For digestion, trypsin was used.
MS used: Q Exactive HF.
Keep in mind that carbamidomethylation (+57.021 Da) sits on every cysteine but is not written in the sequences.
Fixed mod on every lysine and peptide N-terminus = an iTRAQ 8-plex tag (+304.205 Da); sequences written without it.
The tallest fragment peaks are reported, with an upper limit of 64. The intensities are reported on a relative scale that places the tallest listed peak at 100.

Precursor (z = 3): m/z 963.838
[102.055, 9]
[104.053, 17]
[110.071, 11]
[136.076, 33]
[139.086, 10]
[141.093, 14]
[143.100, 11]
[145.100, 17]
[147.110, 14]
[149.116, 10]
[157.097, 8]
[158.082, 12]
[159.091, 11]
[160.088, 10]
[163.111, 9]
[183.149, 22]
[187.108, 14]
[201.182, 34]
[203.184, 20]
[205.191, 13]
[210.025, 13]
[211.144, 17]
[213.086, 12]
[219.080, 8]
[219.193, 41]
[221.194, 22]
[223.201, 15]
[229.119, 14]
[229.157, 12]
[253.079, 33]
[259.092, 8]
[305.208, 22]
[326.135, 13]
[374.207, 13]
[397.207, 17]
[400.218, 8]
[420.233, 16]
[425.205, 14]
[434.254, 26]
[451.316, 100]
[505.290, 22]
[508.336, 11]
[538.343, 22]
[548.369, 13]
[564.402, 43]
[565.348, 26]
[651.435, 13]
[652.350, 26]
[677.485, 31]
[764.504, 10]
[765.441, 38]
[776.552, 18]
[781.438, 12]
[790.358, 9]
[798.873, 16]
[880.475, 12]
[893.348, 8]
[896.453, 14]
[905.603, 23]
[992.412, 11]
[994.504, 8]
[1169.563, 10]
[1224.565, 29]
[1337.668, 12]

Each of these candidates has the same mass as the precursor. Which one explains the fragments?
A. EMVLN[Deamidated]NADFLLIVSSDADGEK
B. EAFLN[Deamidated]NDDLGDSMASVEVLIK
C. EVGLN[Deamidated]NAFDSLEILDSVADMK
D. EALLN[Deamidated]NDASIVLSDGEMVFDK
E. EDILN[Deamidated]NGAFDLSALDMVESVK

B.

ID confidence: 90%
Not ruled out: EAFLNN[Deamidated]DDLGDSMASVEVLIK, probability 10%
Fragment annotation, taking the likeliest candidate: y1 = 451.316, y2 = 564.402, y3 = 677.485, y4 = 776.552, y5 = 905.603, b1 = 434.254, b2 = 505.290, b3 = 652.350, b4 = 765.441, b5 = 880.475, b6 = 994.504, b8 = 1224.565, b9 = 1337.668, imm E = 102.055, imm M = 104.053